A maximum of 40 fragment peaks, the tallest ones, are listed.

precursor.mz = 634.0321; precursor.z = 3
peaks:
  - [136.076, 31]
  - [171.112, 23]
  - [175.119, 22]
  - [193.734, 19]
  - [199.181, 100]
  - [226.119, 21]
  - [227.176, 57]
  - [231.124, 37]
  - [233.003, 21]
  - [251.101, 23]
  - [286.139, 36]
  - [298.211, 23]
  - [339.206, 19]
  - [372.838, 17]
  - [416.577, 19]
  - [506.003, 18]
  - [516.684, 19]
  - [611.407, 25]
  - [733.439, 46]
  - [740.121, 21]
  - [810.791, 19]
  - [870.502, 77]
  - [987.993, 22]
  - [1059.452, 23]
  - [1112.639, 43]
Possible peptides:
#1 LIAVDYLNKHLLQGFR (high, 90%)
Modifications: none | Precursor error: +0.7 ppm | Backbone bonds with an ion: 6 of 15 | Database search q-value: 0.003 | Source protein: Alpha-2-HS-glycoprotein (Ahsg, P24090) | Position in protein: 42-57 | Precursor neutral mass: 1899.074 Da
Ion assignments:
ion	m/z
y1	175.119
y6	733.439
y7	870.502
y9	1112.639
b2	227.176
b3	298.211
a2	199.181
internal AV	171.112
internal AVD	286.139
imm Y	136.076

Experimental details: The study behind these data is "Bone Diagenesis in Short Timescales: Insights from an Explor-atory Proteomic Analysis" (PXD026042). Sample: Rattus rattus. The digestion used trypsin. Data were collected on Q Exactive HF.